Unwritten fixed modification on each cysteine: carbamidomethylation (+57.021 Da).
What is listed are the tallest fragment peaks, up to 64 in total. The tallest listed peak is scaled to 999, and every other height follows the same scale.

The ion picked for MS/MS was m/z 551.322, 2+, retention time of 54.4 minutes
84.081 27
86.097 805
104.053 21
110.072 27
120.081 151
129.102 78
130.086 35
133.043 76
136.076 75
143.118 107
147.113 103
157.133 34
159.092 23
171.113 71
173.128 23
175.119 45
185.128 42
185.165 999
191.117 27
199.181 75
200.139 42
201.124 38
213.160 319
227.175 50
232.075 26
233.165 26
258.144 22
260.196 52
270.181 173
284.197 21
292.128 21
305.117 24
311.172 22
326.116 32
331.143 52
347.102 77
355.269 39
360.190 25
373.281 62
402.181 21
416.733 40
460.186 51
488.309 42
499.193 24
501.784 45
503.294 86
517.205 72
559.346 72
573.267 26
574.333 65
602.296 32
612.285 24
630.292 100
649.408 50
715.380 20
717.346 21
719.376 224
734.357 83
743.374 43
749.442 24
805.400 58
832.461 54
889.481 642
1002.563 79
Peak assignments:
- y1 +K, 147.11
- y2 +L, 260.20
- y3 +I, 373.28
- y4 +D, 488.31
- y5 +A, 559.35
- y6 +C, 719.38
- y6^2+, 360.19
- y7 +L, 832.46
- y7^2+, 416.73
- y8 +G, 889.48
- y9 +L, 1002.56
- y9^2+, 501.78
- b2 +VL, 213.16
- b3 +G, 270.18
- y1-18, 129.10
- y1-17, 130.09
- y3-18, 355.27
- a2, 185.17
- internal LG-28, 143.12
- internal LG, 171.11
- internal IL-28, 199.18
- internal IL, 227.18
- internal CA, 232.08
- internal LGL, 284.20
- internal GLC, 331.14
- internal CAD, 347.10
- internal GLCA, 402.18
- internal LCAD, 460.19
- imm K-17, 84.08
- imm L/I, 86.10
- imm C(cam), 133.04
Rank 1: VLGLCADILK, very high, 99%
Modified residues: only the fixed ones
Bonds covered: 9 of 9
Protein: Cyclic nucleotide-binding domain-containing protein (PSYICH_LOCUS13090, A0A9P0D6M5)
Order not fixed by the main ion series: none

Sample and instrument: In terms of species, the sample is from Psylliodes chrysocephalus. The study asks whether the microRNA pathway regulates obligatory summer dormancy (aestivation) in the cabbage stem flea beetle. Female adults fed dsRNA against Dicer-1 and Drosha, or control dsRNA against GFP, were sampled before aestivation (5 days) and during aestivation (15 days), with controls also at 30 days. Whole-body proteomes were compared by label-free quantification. Sample conditions: material: whole body, adult females (pool of 4). Proteins were cut into peptides with trypsin. Tandem mass spectra were obtained on Q Exactive by means of HCD fragmentation.